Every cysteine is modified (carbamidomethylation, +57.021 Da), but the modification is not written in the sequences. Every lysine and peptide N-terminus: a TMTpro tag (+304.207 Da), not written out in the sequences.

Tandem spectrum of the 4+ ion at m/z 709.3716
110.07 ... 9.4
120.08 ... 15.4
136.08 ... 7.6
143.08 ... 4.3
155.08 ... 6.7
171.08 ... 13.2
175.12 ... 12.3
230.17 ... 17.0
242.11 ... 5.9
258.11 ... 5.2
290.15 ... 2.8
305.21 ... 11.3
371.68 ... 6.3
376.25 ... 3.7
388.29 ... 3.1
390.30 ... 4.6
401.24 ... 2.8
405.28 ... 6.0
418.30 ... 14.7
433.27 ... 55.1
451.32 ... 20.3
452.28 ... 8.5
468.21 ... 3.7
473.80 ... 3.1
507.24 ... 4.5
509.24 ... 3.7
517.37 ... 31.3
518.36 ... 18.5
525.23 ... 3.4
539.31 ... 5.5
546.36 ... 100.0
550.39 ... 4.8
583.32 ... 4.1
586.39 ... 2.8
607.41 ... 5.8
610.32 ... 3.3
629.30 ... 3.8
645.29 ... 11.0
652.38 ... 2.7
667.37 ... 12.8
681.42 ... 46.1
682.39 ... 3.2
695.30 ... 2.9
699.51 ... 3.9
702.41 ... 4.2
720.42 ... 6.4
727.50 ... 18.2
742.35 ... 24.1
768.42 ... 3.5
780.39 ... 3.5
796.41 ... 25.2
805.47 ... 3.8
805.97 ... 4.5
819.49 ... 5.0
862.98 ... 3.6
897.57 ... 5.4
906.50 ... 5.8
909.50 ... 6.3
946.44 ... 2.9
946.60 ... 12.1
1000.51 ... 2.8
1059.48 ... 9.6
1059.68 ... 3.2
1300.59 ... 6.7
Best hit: IVPLP(+15.99)GPP(+15.99)GAEGLPGSP(+15.99)GFP(+15.99)GPQGDR
Probability: 30%
Fragment matches:
120.08,immonium F
175.12,y1
242.11,int(P(+15.99)GA)
258.11,int(GAE)
305.21,tag ion
371.68,y7 2+
390.30,a1
418.30,b1
468.21,int(PP(+15.99)GAE)
509.24,int(P(+15.99)GPP(+15.99)GA)
517.37,b2
525.23,int(PP(+15.99)GAEG)
629.30,y6
699.51,a4
727.50,b4
742.35,y7
897.57,b6
946.44,y9
1059.48,y10
1300.59,y13

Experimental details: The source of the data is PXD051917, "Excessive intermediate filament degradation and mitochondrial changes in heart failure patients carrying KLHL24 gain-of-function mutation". Species of origin: Homo sapiens. Cardiomyocytes were lysed in SDS, reduced, alkylated, digested with trypsin, labelled with TMTpro, pooled and split into 20 high-pH fractions. FFPE heart tissue was digested label-free. Both were run on nanoLC C18 with Orbitrap Exploris 480 DDA. Protein cleavage by trypsin. Spectra were recorded on Orbitrap Exploris 480 using HCD fragmentation.